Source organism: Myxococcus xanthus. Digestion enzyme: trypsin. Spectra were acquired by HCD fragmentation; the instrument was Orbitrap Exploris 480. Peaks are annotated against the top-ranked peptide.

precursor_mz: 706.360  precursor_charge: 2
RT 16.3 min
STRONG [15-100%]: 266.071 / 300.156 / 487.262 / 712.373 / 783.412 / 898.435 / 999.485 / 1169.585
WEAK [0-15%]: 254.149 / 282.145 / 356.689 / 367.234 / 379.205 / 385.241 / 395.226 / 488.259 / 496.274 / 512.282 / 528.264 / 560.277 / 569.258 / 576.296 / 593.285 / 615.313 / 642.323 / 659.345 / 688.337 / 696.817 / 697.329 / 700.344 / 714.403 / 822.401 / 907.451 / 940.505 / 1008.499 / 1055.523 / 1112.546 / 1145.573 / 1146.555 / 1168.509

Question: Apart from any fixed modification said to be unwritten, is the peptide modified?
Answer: None to report.

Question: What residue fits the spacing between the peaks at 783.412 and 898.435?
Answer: Taking the difference yields 115.023, in agreement with aspartate (D), residue mass 115.027.

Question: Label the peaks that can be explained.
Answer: {"y(4)": 487.262, "y(5)": 615.313, "y(6)": 712.373, "y(6)++": 356.689, "y(7)": 783.412, "y(8)": 898.435, "y(9)": 999.485, "y(11)": 1169.585, "b(3)": 300.156, "b(7)": 700.344, "y(11)-H2O++": 576.296, "b(3)-H2O": 282.145, "b(4)-H2O": 395.226, "b(5)-H2O": 496.274, "b(9)-H2O": 907.451, "int LGLT": 385.241}

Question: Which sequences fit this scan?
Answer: ELGLTDAPQPSQR
Estimated confidence: 99%

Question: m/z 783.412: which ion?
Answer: m/z 783.412 represents y(7), namely the last 7 residues (APQPSQR), charge 1+.